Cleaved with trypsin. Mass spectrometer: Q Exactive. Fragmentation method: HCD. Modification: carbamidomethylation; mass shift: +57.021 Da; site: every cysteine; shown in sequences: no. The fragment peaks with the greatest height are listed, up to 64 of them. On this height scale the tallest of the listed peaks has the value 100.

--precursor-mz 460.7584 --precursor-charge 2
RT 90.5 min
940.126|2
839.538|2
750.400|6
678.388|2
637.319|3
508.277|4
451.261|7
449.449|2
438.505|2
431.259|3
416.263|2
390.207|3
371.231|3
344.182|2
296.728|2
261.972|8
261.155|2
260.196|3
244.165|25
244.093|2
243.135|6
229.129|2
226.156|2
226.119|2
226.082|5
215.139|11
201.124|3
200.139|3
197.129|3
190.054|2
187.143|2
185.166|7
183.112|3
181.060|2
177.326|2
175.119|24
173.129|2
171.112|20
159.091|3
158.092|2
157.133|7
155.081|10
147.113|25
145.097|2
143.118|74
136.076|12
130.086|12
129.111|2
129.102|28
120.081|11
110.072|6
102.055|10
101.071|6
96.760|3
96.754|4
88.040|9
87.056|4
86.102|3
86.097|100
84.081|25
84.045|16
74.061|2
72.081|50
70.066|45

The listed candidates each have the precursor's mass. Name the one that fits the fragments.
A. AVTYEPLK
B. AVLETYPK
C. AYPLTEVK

It's B: AVLETYPK. The b and y ion matches total 4 for A, 6 for B and 1 for C.

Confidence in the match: fairly confident
Ions assigned: 86.097 = imm L/I | 143.118 = a2 | 72.081 = imm V | 70.066 = imm P | 129.102 = y1-H2O | 147.113 = y1 | 244.165 = y2 | 84.081 = imm K-NH3 | 171.112 = b2 | 84.045 = imm E-H2O | 136.076 = imm Y | 130.086 = y1-NH3 | 215.139 = internal LE-CO | 102.055 = imm E | 243.135 = internal LE | 750.400 = y6 | 508.277 = y4 | 637.319 = y5 | 74.061 = imm T | 344.182 = internal LET | 226.156 = y2-H2O